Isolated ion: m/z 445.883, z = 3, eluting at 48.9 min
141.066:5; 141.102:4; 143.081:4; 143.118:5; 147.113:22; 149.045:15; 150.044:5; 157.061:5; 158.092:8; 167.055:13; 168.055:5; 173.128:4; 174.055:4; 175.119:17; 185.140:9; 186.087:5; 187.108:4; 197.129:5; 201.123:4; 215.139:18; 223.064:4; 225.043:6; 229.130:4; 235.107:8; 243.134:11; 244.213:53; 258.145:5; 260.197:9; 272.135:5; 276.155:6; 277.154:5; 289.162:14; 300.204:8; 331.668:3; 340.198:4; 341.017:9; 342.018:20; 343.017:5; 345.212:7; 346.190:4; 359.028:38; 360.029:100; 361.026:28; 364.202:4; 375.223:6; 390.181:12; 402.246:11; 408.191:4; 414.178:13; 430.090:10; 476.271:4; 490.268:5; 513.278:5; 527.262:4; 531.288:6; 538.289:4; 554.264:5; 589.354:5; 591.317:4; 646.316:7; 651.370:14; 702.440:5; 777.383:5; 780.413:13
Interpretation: FEHLYDEINR [high, 90%]
Modified residues: none
Backbone bonds with an ion: 7 of 9
Protein's organism: Entamoeba histolytica
Observed mass: 1334.627 Da
Peak assignments: y1-NH3 = 158.092 | y1 = 175.119 | y2-NH3 = 272.135 | y2 = 289.162 | y3 = 402.246 | b3 = 414.178 | y4-H2O = 513.278 | b4 = 527.262 | y4 = 531.288 | y5 = 646.316

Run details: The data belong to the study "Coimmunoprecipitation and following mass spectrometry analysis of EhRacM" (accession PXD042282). This sample is of Entamoeba histolytica HM-1:IMSS origin. Recorded for this sample: strain: HM-1:IMSS; material: trophozoites; genotype: empty vector (pEhEx-HA mock); treatment: DSP crosslinking; medium: BIS medium; extract: anti-HA co-immunoprecipitation eluate. The proteins were cleaved with trypsin. Mass spectrometer: Orbitrap Fusion Lumos.